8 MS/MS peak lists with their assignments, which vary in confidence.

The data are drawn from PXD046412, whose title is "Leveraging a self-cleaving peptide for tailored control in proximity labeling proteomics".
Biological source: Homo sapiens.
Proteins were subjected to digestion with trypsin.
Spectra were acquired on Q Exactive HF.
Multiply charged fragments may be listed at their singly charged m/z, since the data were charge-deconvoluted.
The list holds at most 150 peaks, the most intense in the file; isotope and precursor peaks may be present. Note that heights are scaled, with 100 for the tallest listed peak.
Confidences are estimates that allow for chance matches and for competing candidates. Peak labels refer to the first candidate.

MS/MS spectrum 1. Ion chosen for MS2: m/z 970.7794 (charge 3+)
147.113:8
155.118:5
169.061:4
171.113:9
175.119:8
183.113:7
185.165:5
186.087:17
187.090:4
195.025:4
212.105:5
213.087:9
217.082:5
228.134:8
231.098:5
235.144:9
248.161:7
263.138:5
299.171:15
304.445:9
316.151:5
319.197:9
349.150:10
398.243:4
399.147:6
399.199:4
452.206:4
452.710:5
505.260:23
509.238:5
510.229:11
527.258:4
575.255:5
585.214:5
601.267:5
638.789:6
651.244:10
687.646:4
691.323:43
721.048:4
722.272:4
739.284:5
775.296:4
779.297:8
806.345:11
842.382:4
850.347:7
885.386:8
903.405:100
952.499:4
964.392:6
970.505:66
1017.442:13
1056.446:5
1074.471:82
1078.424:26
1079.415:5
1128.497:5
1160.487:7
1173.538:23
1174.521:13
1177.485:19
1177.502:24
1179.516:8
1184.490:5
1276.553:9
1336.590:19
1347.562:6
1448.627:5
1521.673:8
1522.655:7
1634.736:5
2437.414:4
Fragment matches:
ion	m/z
y1 +K	147.11
y2 +T	248.16
y3 +A	319.20
y5 +GE	505.26
y7 +GE	691.32
y8 +D	806.35
y9 +P	903.41
y9^2	452.21
y10 +N	1017.44
y10^2	509.24
y11 +G	1074.47
y12 +V	1173.54
y13 +Y	1336.59
y15 +GQ	1521.67
y16 +L	1634.74
b5	651.24
b6 +Q	779.30
b7 +A	850.35
b8 +N	964.39
b9 +N	1078.42
b10 +V	1177.50
b11 +V	1276.55
y9-H2O	885.39
y11-H2O	1056.45
b10-NH3	1160.49
a1	195.03
LG internal	171.11
AN internal	186.09
PD internal	213.09
SE internal	217.08
VQ internal	228.13
YV-CO internal	235.14
YV internal	263.14
VQA internal	299.17
SEV internal	316.15
GQY internal	349.15
PDGE internal	399.15
ANNV internal	399.20
PDGEGE internal	585.21
AN internal 13C	187.09
y9^2 13C	452.71
Sequence: C[+119.0041]ISEVQANNVVLGQYVGNPDGEGEATK
Estimated confidence: doubtful, 35%

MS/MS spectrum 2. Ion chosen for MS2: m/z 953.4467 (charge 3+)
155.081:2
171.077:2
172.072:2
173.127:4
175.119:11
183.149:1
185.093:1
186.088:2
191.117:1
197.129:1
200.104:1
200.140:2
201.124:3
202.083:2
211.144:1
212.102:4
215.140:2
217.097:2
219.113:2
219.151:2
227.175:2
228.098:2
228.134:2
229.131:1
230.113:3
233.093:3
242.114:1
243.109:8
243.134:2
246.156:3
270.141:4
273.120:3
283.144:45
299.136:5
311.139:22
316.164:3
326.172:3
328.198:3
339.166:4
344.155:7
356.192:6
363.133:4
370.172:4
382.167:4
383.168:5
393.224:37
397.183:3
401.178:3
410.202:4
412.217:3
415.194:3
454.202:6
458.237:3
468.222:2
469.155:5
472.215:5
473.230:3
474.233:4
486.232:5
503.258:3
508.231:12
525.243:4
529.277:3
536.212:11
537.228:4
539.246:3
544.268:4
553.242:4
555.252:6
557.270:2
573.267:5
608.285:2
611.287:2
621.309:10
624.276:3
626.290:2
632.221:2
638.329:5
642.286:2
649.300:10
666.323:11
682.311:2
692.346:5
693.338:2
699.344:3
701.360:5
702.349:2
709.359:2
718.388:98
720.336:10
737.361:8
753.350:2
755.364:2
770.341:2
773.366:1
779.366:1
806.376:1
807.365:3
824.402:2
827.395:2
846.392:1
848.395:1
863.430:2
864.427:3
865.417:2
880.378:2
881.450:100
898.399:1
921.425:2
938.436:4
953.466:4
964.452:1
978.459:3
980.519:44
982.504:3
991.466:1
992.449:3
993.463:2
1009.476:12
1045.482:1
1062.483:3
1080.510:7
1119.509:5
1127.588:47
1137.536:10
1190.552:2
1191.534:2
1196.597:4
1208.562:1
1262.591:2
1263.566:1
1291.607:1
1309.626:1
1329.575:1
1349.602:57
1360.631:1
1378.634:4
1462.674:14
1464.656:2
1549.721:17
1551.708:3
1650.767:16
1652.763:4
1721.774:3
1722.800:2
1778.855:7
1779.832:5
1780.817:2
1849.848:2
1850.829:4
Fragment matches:
ion	m/z
y1 +R	175.12
y2 +A	246.16
y3 +F	393.22
y6 +PLD	718.39
y7 +Y	881.45
y8 +V	980.52
y9 +F	1127.59
y10 +C[+119.0041]	1349.60
y11 +L	1462.67
y12 +S	1549.72
y13 +T	1650.77
y16 +AGA	1849.85
b2 +YF	311.14
b5 +AGN	553.24
b6 +L	666.32
b7 +A	737.36
b10 +SGG	938.44
b11 +A	1009.48
b12 +A	1080.51
b13 +G	1137.54
b14 +A	1208.56
b15 +T	1309.63
y2-NH3	229.13
y6-NH3	701.36
y7-NH3	864.43
b5-NH3	536.21
b6-NH3	649.30
b7-NH3	720.34
b8-H2O	806.38
b8-NH3	807.37
b11-H2O	991.47
b11-NH3	992.45
b14-H2O	1190.55
b14-NH3	1191.53
b15-H2O	1291.61
b16-H2O	1378.63
a2	283.14
a5	525.24
a6	638.33
GN internal	172.07
SL-CO internal	173.13
PL-CO internal	183.15
GGA internal	186.09
FA-CO internal	191.12
GAA internal	200.10
NL-CO internal	200.14
SL internal	201.12
SGG internal	202.08
PL internal	211.14
GAT-H2O internal	212.10
FA internal	219.11
NL internal	228.13
GAT internal	230.11
AGN internal	243.11
ASGG internal	273.12
PLD internal	326.17
AGNL internal	356.19
C[+119.0041]FV internal	469.16
C[+119.0041]FVY internal	632.22
Sequence: YFAGNLASGGAAGATSLC[+119.0041]FVYPLDFAR
Estimated confidence: tentative, 40%

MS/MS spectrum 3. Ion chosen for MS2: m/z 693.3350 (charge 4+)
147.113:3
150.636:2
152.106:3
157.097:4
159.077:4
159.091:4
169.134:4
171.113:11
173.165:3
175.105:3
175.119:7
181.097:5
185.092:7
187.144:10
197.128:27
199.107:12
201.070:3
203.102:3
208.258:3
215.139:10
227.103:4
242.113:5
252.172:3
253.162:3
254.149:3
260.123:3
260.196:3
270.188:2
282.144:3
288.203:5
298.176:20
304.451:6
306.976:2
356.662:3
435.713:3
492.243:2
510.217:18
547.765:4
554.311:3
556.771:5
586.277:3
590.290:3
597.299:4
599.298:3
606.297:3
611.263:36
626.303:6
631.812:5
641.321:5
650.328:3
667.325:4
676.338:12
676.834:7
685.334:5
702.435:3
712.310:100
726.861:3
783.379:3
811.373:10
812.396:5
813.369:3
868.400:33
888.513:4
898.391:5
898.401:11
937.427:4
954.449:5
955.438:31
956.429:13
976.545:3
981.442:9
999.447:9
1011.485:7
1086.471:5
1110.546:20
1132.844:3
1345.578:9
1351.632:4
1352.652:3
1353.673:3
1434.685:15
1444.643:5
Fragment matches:
ion	m/z
y1 +R	175.12
y2 +L	288.20
y3 +C[+119.0041]	510.22
y4 +T	611.26
y5 +T	712.31
y5^2	356.66
y6 +V	811.37
y7 +G	868.40
y8 +S	955.44
y9 +M	1086.47
y12 +SAT	1345.58
y13 +V	1444.64
y17^3	641.32
b2 +LT	215.14
y8-H2O	937.43
b2-H2O	197.13
b3-H2O	298.18
a2	187.14
GV internal	157.10
SA internal	159.08
TP-CO internal	171.11
TP-H2O internal	181.10
TT-H2O internal	185.09
TP internal	199.11
TT internal	203.10
SAT-H2O internal	242.11
SAT internal	260.12
Sequence: LTTPTYGDLNHLVSATMSGVTTC[+119.0041]LR
Estimated confidence: tentative, 40%

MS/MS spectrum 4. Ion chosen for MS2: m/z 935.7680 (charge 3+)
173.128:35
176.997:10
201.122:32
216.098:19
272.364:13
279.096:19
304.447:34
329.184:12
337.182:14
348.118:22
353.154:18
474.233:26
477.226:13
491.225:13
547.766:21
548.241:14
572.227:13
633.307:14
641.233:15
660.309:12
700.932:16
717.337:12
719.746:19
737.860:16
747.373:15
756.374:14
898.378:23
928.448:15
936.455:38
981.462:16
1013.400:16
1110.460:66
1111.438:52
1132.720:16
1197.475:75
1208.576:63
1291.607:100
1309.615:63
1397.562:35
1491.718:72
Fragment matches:
ion	m/z
y6	641.23
y9 +GSL	898.38
y10 +D	1013.40
y11 +P	1110.46
y12 +S	1197.48
b2 +TN	216.10
b3 +H	353.15
b6 +IGH	660.31
b9 +TGY	981.46
b9^2	491.23
b10^2 +L	547.77
b11 +N	1208.58
b12 +T	1309.62
b12-H2O	1291.61
b14-H2O	1491.72
TV-CO internal	173.13
TV internal	201.12
Sequence: TNHIGHTGYLNTVTVSPDGSLC[+119.0041]ASGGK
Estimated confidence: doubtful, 35%

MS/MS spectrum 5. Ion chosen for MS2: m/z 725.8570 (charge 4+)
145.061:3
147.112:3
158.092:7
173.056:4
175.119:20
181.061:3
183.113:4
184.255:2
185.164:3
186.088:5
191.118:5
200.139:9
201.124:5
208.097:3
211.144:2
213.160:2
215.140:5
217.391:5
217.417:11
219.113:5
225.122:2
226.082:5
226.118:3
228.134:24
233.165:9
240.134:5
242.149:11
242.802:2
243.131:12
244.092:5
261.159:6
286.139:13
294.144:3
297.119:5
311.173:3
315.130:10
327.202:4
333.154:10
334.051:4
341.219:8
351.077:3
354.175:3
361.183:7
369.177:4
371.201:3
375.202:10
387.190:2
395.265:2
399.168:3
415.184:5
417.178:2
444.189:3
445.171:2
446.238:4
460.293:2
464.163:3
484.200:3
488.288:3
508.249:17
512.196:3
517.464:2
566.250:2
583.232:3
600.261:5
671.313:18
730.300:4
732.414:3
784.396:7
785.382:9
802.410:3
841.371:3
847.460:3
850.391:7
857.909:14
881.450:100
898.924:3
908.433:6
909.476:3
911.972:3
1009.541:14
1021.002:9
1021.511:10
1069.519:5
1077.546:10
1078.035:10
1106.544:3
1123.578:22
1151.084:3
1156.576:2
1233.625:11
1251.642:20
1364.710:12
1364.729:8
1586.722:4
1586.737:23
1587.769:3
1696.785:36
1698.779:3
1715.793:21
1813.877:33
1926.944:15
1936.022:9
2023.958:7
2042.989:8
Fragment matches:
ion	m/z
y1 +R	175.12
y3 +AD	361.18
y4 +F	508.25
y5 +Y	671.31
y6 +L	784.40
y7 +P	881.45
y8 +K	1009.54
y9 +N	1123.58
y9^3	375.20
y10 +Q	1251.64
y11 +I	1364.73
y12 +C[+119.0041]	1586.74
y13^2 +Q	857.91
y14 +V	1813.88
y15 +L	1926.94
y16^2 +N	1021.00
y17^2 +L	1077.55
y18^2 +F	1151.08
b2 +GD	173.06
b3 +L	286.14
b4 +E	415.18
b6 +NA	600.26
y1-NH3	158.09
y9-NH3	1106.54
y10-H2O	1233.63
y13-H2O	1696.79
y14-NH3^2	898.92
y16-NH3	2023.96
b5-NH3	512.20
b6-NH3	583.23
b7-NH3	730.30
b10-H2O	1069.52
a2	145.06
a4	387.19
LV-CO internal	185.16
NA internal	186.09
AF-CO internal	191.12
LN-CO internal	200.14
PL internal	211.14
LV internal	213.16
LE-CO internal	215.14
AF internal	219.11
LE-H2O internal	225.12
EN-H2O internal	226.08
LN internal	228.13
FL-CO internal	233.17
IQ internal	242.15
LE internal	243.13
EN internal	244.09
FL internal	261.16
ENA-H2O internal	297.12
ENA internal	315.13
NLV internal	327.20
NAF internal	333.15
LNL internal	341.22
QC[+119.0041] internal	351.08
QNK internal	371.20
NAFL internal	446.24
QC[+119.0041]I internal	464.16
FLNL internal	488.29
y16^2 13C	1021.51
Sequence: GDLENAFLNLVQC[+119.0041]IQNKPLYFADR
Estimated confidence: tentative, 40%

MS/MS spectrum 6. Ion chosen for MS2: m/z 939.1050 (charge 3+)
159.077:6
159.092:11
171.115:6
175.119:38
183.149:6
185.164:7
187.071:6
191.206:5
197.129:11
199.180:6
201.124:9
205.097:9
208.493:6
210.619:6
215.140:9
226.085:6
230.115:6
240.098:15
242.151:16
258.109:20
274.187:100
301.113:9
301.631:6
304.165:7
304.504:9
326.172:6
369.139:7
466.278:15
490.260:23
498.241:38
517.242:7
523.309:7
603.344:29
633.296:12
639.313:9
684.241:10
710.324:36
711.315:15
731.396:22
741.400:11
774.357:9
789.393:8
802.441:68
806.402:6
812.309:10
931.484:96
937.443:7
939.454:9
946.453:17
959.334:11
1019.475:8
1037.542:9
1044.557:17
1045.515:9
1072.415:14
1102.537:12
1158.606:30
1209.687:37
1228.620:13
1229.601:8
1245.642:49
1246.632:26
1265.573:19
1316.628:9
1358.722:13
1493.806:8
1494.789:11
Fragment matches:
ion	m/z
y1 +R	175.12
y2 +V	274.19
y4 +TD	490.26
y5 +I	603.34
y6 +Q	731.40
y7 +A	802.44
y8 +E	931.48
y9 +L	1044.56
y10 +N	1158.61
y11 +S	1245.64
y12 +I	1358.72
b5	684.24
b6 +Q	812.31
b7 +M[+15.9949]	959.33
b8 +I	1072.42
y11-NH3	1228.62
IT-H2O internal	197.13
IS internal	201.12
IT internal	215.14
QE-H2O internal	240.10
QL internal	242.15
QE internal	258.11
QLQM[+15.9949] internal	517.24
Sequence: YC[+119.0041]GQLQM[+15.9949]IQEQISNLEAQITDVR
Estimated confidence: doubtful, 35%

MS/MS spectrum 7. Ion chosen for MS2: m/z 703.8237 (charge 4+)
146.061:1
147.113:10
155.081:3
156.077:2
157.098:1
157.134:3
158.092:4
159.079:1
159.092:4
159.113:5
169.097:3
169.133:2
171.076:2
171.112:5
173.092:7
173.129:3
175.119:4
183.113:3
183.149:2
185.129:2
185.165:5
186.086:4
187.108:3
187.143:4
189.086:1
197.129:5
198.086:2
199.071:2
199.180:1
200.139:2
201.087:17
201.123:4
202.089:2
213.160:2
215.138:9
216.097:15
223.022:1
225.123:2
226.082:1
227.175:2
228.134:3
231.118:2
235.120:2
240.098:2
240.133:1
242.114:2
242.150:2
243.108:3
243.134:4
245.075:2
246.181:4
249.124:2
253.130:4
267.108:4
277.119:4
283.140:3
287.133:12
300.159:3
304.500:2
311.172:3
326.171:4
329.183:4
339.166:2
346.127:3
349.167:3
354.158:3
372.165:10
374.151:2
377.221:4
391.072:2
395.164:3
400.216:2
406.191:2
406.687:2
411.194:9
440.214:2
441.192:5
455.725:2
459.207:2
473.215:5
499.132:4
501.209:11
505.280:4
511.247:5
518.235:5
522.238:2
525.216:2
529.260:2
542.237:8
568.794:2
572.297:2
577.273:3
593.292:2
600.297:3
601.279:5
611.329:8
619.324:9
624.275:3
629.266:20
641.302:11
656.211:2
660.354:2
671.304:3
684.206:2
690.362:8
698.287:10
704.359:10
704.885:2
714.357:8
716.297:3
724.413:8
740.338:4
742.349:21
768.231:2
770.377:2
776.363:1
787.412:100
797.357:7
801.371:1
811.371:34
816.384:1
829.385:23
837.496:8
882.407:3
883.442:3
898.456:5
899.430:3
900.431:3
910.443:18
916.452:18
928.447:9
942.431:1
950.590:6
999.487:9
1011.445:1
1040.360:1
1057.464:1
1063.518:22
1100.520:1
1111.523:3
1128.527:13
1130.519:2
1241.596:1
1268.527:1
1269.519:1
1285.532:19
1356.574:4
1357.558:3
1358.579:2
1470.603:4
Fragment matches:
ion	m/z
y1 +K	147.11
y2 +V	246.18
y3 +M	377.22
y4 +Q	505.28
y5 +N	619.32
y6 +A	690.36
y7 +P	787.41
y8 +E	916.45
y9 +F	1063.52
y10 +C[+119.0041]	1285.53
y11 +A	1356.57
y12 +N	1470.60
b3 +AYH	372.17
b4 +E	501.21
b5 +Q	629.27
b6 +L	742.35
b7 +S	829.39
b8 +V	928.45
b9 +A	999.49
b10 +E	1128.53
b11 +I	1241.60
y7-NH3	770.38
y8-H2O	898.46
y8-NH3	899.43
y10-NH3	1268.53
b3-H2O	354.16
b7-H2O	811.37
b7-H2O^2	406.19
b7-NH3^2	406.69
b8-H2O	910.44
b8-H2O^2	455.73
a4	473.22
a6	714.36
NA-CO internal	158.09
SV-CO internal	159.11
PA internal	169.10
VA internal	171.11
AE-CO internal	173.09
LS-CO internal	173.13
LS-H2O internal	183.11
NA internal	186.09
SV internal	187.11
IT-CO internal	187.14
IT-H2O internal	197.13
TN-H2O internal	198.09
AE internal	201.09
LS internal	201.12
IT internal	215.14
TN internal	216.10
EI-H2O internal	225.12
MV internal	231.12
QL internal	242.15
NQ internal	243.11
EI internal	243.13
FE-CO internal	249.12
HE internal	267.11
FE internal	277.12
PAN internal	283.14
TNA internal	287.13
QLS-H2O internal	311.17
QLS internal	329.18
NQM internal	374.15
HEQ internal	395.16
ITNA internal	400.22
C[+119.0041]FE internal	499.13
PANQM internal	542.24
PANQMV internal	641.30
AE internal 13C	202.09
y8-NH3 13C	900.43
Sequence: AYHEQLSVAEITNAC[+119.0041]FEPANQMVK
Estimated confidence: tentative, 40%

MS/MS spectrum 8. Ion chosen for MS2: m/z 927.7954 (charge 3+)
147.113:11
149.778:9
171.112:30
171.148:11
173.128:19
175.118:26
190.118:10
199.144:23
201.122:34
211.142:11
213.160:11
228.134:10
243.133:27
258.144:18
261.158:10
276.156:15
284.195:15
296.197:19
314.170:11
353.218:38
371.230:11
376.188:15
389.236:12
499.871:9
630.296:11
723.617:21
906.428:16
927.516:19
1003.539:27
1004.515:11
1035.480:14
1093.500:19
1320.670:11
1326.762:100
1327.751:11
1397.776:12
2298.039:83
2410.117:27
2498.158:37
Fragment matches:
ion	m/z
y1 +K	147.11
y2 +E	276.16
y3 +L	389.24
y12	1320.67
y15^2 +C[+119.0041]LR	906.43
y17^2 +EE	1035.48
y19 +LD	2298.04
y21 +SI	2498.16
b2 +GI	171.11
b3 +I	284.20
b4 +S	371.23
y2-H2O	258.14
b4-H2O	353.22
Sequence: GIISILDEEC[+119.0041]LRPGEATDLTFLEK
Estimated confidence: doubtful, 35%